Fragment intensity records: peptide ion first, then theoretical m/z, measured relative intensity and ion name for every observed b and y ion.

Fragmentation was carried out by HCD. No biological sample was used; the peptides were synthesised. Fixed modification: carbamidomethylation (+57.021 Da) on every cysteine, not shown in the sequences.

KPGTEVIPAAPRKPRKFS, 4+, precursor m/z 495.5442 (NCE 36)
<pre>
106.050 3 (y1)
226.155 2 (b2)
257.137 1 (b5(2+))
269.161 1 (y4(2+))
283.176 1 (b3)
306.671 1 (b6(2+))
381.213 1 (y3)
384.224 1 (b4)
411.740 1 (b8(2+))
418.919 20 (y11(3+))
508.312 2 (y8(2+))
513.267 10 (b5)
543.830 4 (y9(2+))
579.349 11 (y10(2+))
612.335 32 (b6)
627.875 100 (y11(2+))
634.367 1 (y5)
684.417 2 (y12(2+))
725.419 3 (b7)
733.951 1 (y13(2+))
762.462 1 (y6)
</pre>

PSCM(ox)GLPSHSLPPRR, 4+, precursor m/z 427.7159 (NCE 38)
<pre>
175.119 100 (y1)
185.092 16 (b2)
263.166 24 (y4(2+))
288.172 16 (y7(3+))
317.182 8 (y8(3+))
319.708 5 (y5(2+))
345.123 23 (b3)
349.533 9 (y9(3+))
363.224 26 (y6(2+))
428.273 35 (y3)
431.754 33 (y7(2+))
475.270 43 (y8(2+))
492.158 8 (b4)
523.796 90 (y9(2+))
525.326 58 (y4)
549.180 28 (b5)
608.849 14 (y11(2+))
638.410 11 (y5)
662.264 7 (b6)
725.442 26 (y6)
</pre>

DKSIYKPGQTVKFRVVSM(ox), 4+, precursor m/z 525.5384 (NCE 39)
<pre>
166.053 81 (y1)
244.129 51 (b2)
253.085 52 (y2)
278.157 3 (b7(3+))
331.161 28 (b3)
441.747 4 (y7(2+))
444.245 18 (b4)
455.583 6 (y12(3+))
550.310 6 (b14(3+))
605.834 6 (y10(2+))
607.309 24 (b5)
607.323 24 (y5)
616.356 6 (b16(3+))
634.345 26 (y11(2+))
682.871 100 (y12(2+))
735.404 7 (b6)
746.912 18 (b13(2+))
746.919 18 (y13(2+))
754.392 38 (y6)
828.451 10 (y14(2+))
882.487 29 (y7)
981.555 11 (y8)
1082.603 12 (y9)
</pre>

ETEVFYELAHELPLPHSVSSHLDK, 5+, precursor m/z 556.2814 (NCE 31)
<pre>
147.113 14 (y1)
231.098 18 (b2)
262.140 12 (y2)
360.140 7 (b3)
369.524 12 (y10(3+))
375.224 7 (y3)
505.257 12 (y9(2+))
553.783 54 (y10(2+))
565.965 18 (y15(3+))
589.644 10 (y16(3+))
606.277 4 (b5)
627.339 40 (y17(3+))
658.852 26 (y12(2+))
670.353 96 (y18(3+))
686.347 11 (y6)
715.394 12 (y13(2+))
724.708 100 (y19(3+))
773.730 23 (y20(3+))
779.915 10 (y14(2+))
785.415 10 (y7)
848.444 9 (y15(2+))
872.447 21 (y8)
883.450 7 (y23(3+))
953.473 18 (b16(2+))
1009.506 7 (y9)
1106.559 10 (y10)
</pre>

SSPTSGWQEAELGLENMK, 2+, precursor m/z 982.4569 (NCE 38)
<pre>
147.113 38 (y1)
175.071 4 (b2)
278.153 44 (y2)
373.172 8 (b4)
392.196 68 (y3)
460.204 14 (b5)
521.239 59 (y4)
634.323 25 (y5)
691.344 100 (y6)
804.428 71 (y7)
933.471 25 (y8)
1004.508 54 (y9)
1133.551 32 (y10)
1261.609 21 (y11)
1504.710 5 (y13)
</pre>

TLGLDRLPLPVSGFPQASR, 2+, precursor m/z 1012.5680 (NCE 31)
<pre>
175.119 30 (y1)
558.299 8 (y5)
656.373 10 (b6)
762.936 100 (y14(2+))
769.457 11 (b7)
1045.542 21 (y10)
1255.679 39 (y12)
1368.763 14 (y13)
1466.837 14 (b14)
</pre>

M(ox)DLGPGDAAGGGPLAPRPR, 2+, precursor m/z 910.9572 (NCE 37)
<pre>
175.119 6 (y1)
263.070 10 (b2)
272.172 12 (y2)
376.154 8 (b3)
433.175 2 (b4)
460.775 2 (y9(2+))
489.286 4 (y10(2+))
524.804 6 (y11(2+))
525.326 11 (y4)
560.323 95 (y12(2+))
596.363 4 (y5)
617.836 3 (y13(2+))
694.873 23 (y15(2+))
723.384 19 (y16(2+))
779.926 100 (y17(2+))
806.500 3 (y7)
837.440 9 (y18(2+))
863.521 4 (y8)
920.542 2 (y9)
977.564 8 (y10)
1048.601 6 (y11)
1119.638 8 (y12)
1225.552 1 (b14)
1234.665 1 (y13)
1291.687 2 (y14)
1388.739 2 (y15)
1445.761 3 (y16)
</pre>

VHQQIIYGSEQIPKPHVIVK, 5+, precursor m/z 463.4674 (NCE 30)
<pre>
147.113 29 (y1)
237.135 22 (b2)
246.181 22 (y2)
247.130 9 (b4(2+))
303.672 9 (b5(2+))
346.726 5 (y6(2+))
359.265 7 (y3)
365.193 25 (b3)
410.774 5 (y7(2+))
458.334 4 (y4)
458.942 4 (y12(3+))
459.300 30 (y8(2+))
477.949 6 (y13(3+))
493.252 100 (b4)
515.842 13 (y9(2+))
532.303 15 (y14(3+))
579.872 12 (y10(2+))
606.336 91 (b5)
644.393 13 (y11(2+))
687.909 18 (y12(2+))
692.445 42 (y6)
716.420 72 (y13(2+))
719.420 11 (b6)
797.951 14 (y14(2+))
820.540 4 (y7)
917.593 58 (y8)
1030.677 4 (y9)
</pre>

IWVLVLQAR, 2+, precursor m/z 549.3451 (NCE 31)
<pre>
175.119 11 (y1)
300.171 59 (b2)
374.215 4 (y3)
399.239 17 (b3)
487.299 19 (y4)
512.323 3 (b4)
586.367 28 (y5)
699.451 68 (y6)
798.520 100 (y7)
984.599 13 (y8)
</pre>